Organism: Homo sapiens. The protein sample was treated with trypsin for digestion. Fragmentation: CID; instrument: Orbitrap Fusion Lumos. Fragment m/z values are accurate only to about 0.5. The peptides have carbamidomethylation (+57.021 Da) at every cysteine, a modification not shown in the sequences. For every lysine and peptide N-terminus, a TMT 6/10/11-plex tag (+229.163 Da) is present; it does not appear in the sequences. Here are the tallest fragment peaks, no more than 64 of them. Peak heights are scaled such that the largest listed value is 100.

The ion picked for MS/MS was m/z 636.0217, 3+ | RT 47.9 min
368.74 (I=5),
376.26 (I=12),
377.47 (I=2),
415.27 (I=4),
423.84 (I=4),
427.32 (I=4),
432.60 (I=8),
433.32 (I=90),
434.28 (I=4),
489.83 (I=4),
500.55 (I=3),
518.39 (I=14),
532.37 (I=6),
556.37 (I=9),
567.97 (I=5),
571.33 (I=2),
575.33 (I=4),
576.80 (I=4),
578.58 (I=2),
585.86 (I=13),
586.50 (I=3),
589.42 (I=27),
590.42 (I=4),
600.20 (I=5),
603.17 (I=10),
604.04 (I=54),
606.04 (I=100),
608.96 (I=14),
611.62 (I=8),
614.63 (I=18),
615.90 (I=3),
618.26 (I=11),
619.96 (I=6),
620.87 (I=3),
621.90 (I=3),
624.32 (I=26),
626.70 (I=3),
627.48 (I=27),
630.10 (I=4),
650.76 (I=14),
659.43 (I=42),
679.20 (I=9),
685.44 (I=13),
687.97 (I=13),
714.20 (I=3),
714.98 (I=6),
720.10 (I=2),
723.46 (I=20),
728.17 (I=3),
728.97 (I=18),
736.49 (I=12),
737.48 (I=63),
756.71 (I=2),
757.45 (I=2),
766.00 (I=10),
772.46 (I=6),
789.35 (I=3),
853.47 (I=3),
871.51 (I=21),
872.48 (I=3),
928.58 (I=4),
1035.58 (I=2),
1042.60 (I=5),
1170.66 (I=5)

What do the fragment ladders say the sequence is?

Precursor m/z 636.0217 at 3+ works out to 1905.043 Da neutral mass.

The y ladder begins at 19.018 (water plus a proton) and is read from the C-terminus:
y1 376.26: +357.24 = K(+229.16)
y2 433.32: +57.06 = G
y3 532.37: +99.05 = V
y4 589.42: +57.05 = G
y5 736.49: +147.07 = perhaps F, or M(+15.99)
y? 1035.58: +299.09 = a gap, perhaps L/I + W
Beyond the last y ion, up to the whole peptide (MH+): 870.47 = an unresolved gap

Take a proton (1.007) as the start and read the b series from the N-terminus:
b? 556.37: +555.36 = perhaps Y + Y, after taking off the terminal +229.16
b? 685.44: +129.07 = E
b? 772.46: +87.02 = S
b? 871.51: +99.05 = V
b? 928.58: +57.07 = G
b? 1042.60: +114.02 = N
b? 1170.66: +128.06 = Q

Result: <555.36>ESVGNQ<147.07>GVGK, incomplete where a mass is shown.

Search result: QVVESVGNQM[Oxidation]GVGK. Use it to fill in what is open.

Gap 555.36 -> [TMT6plex]-QVV (555.358)
Gap 147.07 -> M[Oxidation] (147.035)
Total: 1905.040 Da calculated, 1905.043 Da from the precursor.

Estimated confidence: 99%
Matched peaks:
y2+	433.32
b12++	737.48
b10++	659.43
y4+	589.42
b6+	871.51
y8++	518.39
b9++	585.86
b11++	687.97
b4+	685.44
y5+	736.49
y1+	376.26
b13++ or y13-H2O++	766.00
b3+	556.37
y10++	611.62
y3+	532.37
b5+	772.46
y9++	567.97
y5++	368.74
b9+	1170.66
b8+	1042.60
y2+ 13C	434.28
b7+	928.58
y7++	489.83
y2-H2O+	415.27
y4+ 13C	590.42
b6-H2O+	853.47
b6+ 13C	872.48
y8+	1035.58